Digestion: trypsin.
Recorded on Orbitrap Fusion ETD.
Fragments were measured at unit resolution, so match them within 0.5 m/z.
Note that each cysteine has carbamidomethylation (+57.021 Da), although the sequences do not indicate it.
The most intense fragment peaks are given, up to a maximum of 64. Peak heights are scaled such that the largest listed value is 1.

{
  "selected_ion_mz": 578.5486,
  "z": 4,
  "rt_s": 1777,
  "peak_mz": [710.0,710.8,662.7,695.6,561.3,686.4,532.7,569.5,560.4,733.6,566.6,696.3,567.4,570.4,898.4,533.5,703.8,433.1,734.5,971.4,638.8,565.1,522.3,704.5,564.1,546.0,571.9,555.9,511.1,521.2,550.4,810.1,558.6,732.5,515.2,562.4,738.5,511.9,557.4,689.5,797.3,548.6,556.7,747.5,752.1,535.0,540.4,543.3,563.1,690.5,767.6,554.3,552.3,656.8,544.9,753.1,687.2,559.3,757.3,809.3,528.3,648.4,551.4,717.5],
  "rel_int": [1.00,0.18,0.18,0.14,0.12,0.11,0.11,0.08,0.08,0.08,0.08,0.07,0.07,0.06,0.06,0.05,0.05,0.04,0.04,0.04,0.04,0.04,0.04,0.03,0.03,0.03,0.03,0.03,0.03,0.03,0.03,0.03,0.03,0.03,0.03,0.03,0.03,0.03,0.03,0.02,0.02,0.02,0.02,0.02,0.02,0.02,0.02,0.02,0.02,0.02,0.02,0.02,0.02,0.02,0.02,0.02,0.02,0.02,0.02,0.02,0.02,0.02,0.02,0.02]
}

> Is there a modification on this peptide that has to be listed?
No modification to report.

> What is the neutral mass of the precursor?
Taking the proton mass 1.00728 off the m/z and then multiplying by 4 gives 2310.165 Da.

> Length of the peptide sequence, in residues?
A total of 20 residues.

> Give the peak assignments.
y16+++ 662.7
y18+++ 710.0

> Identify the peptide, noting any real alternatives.
AIAAAHTYLLKHPDDEMMKR, 0.95